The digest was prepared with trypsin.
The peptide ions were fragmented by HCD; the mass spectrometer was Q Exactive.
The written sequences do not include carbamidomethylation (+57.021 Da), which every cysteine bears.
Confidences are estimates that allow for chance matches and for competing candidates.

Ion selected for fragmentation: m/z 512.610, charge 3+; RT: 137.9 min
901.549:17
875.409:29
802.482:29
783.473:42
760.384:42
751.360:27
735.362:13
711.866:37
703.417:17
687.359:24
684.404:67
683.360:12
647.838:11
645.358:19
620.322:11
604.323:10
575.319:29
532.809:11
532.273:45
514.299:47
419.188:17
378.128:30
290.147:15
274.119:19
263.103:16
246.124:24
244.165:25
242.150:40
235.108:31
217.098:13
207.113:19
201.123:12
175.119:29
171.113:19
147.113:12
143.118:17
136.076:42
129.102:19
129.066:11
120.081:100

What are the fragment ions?
147.113,y1 +K
244.165,y2 +P
575.319,y5 +PFS
703.417,y6 +K
802.482,y7 +V
901.549,y8 +V
532.809,y9^2 +Y
647.838,y11^2 +DD
683.360,y12^2 +A
711.866,y13^2 +G
171.113,b2 +LG
242.150,b3 +A
129.102,y1-H2O
143.118,a2
120.081,imm F
136.076,imm Y

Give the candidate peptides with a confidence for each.
LGADDYVVKPFSPK
Match probability: 99%

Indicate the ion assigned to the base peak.
The peak at m/z 120.081 comes from imm F, that is, the immonium ion of phenylalanine.

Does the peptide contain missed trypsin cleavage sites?
No missed sites.

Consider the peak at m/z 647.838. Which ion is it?
m/z 647.838 = y11^2; the last 11 residues (DDYVVKPFSPK), charge 2+.

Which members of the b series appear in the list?
b2 and b3.